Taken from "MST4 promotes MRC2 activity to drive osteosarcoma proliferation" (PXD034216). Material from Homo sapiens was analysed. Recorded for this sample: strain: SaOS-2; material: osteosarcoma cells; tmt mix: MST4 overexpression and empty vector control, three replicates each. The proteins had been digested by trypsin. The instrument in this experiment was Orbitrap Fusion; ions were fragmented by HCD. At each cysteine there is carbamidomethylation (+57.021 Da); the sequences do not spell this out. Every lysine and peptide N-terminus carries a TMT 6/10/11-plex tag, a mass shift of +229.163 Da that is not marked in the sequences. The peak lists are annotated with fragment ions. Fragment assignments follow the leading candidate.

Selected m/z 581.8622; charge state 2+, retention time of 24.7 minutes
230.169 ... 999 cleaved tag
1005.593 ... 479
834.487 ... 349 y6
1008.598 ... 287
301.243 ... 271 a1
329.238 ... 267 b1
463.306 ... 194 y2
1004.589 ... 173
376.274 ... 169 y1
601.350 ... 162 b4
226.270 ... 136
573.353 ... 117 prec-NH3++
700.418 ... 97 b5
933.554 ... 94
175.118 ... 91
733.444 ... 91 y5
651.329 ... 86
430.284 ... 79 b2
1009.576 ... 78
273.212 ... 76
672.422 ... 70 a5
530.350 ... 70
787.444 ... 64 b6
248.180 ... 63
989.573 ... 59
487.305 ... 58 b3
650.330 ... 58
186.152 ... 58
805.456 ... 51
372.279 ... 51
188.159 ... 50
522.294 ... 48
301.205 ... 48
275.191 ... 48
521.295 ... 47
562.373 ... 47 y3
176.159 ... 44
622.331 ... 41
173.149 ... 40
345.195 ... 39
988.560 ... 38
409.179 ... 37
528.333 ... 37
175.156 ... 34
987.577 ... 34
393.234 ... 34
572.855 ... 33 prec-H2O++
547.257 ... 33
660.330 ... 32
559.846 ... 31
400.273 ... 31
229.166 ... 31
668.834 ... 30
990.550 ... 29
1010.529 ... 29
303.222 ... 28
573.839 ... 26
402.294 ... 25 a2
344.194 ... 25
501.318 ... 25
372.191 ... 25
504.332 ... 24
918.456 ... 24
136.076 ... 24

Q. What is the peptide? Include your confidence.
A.
- VTGNVSK (confident, 99%)

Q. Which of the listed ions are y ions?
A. y1, y2, y3, y5 and y6.

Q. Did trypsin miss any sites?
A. Zero missed sites.